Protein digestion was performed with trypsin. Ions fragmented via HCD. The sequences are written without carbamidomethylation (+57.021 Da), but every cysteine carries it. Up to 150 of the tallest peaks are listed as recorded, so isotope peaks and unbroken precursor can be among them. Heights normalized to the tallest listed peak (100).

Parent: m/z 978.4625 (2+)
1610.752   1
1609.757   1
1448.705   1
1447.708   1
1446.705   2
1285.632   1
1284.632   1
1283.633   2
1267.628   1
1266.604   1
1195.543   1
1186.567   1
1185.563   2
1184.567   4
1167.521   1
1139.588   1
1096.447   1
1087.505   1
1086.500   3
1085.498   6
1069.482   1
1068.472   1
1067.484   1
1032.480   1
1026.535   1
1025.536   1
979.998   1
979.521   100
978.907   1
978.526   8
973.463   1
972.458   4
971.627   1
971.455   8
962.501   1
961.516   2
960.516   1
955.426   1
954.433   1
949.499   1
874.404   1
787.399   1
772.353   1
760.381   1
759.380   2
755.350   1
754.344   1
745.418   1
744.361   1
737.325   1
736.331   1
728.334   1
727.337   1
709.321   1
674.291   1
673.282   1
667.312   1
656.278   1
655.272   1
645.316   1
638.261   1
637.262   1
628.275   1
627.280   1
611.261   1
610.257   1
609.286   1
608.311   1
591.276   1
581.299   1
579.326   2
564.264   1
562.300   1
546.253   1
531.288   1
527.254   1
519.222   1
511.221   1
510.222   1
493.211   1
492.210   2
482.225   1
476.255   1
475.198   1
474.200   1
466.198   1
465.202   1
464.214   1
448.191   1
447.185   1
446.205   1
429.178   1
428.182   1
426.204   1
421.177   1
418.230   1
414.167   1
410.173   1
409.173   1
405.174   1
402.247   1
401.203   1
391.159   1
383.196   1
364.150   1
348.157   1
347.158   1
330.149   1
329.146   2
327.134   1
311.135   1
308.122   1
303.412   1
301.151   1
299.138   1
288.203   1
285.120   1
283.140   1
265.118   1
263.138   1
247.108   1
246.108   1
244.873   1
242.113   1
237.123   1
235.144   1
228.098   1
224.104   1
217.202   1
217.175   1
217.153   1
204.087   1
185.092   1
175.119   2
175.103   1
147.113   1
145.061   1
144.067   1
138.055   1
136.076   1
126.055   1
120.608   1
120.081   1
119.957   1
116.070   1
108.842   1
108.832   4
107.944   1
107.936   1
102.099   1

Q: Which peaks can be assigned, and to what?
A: {"175.12": "y1", "288.20": "y2", "402.25": "y3", "531.29": "y4", "759.38": "y6", "874.40": "y7", "971.46": "y8", "1085.50": "y9", "1184.57": "y10", "1283.63": "y11", "1446.71": "y12", "1609.76": "y13", "145.06": "b2", "246.11": "b3", "347.16": "b4", "510.22": "b5", "673.28": "b6", "772.35": "b7", "954.43": "y8-NH3", "1067.48": "y9-H2O", "1068.47": "y9-NH3", "1266.60": "y11-NH3", "228.10": "b3-H2O", "329.15": "b4-H2O", "492.21": "b5-H2O", "655.27": "b6-H2O", "754.34": "b7-H2O", "482.23": "a5", "744.36": "a7", "235.14": "int YV-CO", "237.12": "int TY-CO", "247.11": "int TY-H2O", "263.14": "int YV", "265.12": "int TY", "299.14": "int YY-CO", "327.13": "int YY", "410.17": "int TYY-H2O", "426.20": "int YYV", "428.18": "int TYY", "527.25": "int TYYV", "136.08": "Y immonium", "330.15": "b4-H2O 13C", "493.21": "b5-H2O 13C", "511.22": "b5 13C", "656.28": "b6-H2O 13C", "674.29": "b6 13C", "755.35": "b7-H2O 13C", "760.38": "y6 13C", "972.46": "y8 13C", "973.46": "y8 13C2", "1069.48": "y9-NH3 13C", "1086.50": "y9 13C", "1087.51": "y9 13C2", "1185.56": "y10 13C", "1186.57": "y10 13C2", "1284.63": "y11 13C", "1285.63": "y11 13C2", "1447.71": "y12 13C", "1448.71": "y12 13C2", "1610.75": "y13 13C"}

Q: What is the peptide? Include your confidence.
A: SGTTYYVVNPDNNENLR
Estimated probability: 99%
Runners-up: -

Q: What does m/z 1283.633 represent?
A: m/z 1283.633 = y11; the last 11 residues (VVNPDNNENLR), charge 1+.